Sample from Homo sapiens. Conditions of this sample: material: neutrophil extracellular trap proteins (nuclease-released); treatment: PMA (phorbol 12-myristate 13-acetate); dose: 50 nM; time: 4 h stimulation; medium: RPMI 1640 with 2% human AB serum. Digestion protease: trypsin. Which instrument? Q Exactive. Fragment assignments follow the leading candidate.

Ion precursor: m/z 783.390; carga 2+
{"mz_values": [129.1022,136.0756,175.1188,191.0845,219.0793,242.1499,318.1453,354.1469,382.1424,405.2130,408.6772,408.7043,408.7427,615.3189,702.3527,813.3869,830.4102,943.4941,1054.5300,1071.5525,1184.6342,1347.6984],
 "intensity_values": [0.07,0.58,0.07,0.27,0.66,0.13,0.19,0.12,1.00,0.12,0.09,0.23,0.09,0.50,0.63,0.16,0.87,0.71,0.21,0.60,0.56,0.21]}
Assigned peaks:
ion	m/z
Y immonium	136.0756
y1+	175.1188
a2+	191.0845
b2+	219.0793
internal LQ	242.1499
b3-CH4SO+	318.1453
a3+	354.1469
b3+	382.1424
internal YLQ	405.2130
y6+	615.3189
y7+	702.3527
y8-NH3+	813.3869
y8+	830.4102
y9+	943.4941
y10-NH3+	1054.5300
y10+	1071.5525
y11+	1184.6342
y12+	1347.6984
Candidates, best first:
  M(+15.99)AYLQIQSPAGQSR (prob. 0.99)
PTMs: oxidation on M1 | Intensity explained: 94% | Protein match: Cathepsin G (CTSG, P08311) | Measured neutral mass: 1564.765 Da | Cleavage: one end was not made by the enzyme